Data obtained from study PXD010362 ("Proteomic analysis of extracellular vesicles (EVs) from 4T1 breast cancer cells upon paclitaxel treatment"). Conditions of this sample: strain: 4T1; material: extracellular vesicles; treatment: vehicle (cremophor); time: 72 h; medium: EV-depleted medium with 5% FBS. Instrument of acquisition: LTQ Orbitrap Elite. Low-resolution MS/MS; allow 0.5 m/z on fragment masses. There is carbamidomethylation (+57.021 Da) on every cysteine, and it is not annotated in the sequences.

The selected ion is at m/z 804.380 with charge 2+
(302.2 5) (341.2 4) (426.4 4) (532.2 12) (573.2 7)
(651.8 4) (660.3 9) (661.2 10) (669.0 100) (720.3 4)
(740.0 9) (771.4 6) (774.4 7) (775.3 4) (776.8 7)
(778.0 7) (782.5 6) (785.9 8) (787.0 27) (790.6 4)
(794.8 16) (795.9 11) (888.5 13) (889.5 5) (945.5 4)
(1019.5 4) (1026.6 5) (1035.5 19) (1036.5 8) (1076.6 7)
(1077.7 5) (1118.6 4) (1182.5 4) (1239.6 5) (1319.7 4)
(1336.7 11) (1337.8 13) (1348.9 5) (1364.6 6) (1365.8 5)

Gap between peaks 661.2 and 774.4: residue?
Observed difference: 113.2. Matching residue: leucine or isoleucine (L/I). Residue mass: 113.1.

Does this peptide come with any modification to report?
Yes. Mods: ammonia loss on the N-terminus.

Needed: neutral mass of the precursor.
It comes to 1606.745 Da, via (m/z − 1.00728) × 2.

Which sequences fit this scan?
  (-nh3)-CKPGFFNLESSNPK: 99%

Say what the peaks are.
532.2 y5+
573.2 b5+
661.2 y6+
669.0 y12++
720.3 b6+
774.4 y7+
888.5 y8+
889.5 y8+ isotope
1035.5 y9+
1036.5 y9+ isotope
1076.6 b9+
1077.7 b9+ isotope
1182.5 y10+
1239.6 y11+
1319.7 y12-NH3+
1336.7 y12+
1364.6 b12+
1365.8 b12+ isotope

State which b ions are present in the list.
b5, b6, b9 and b12.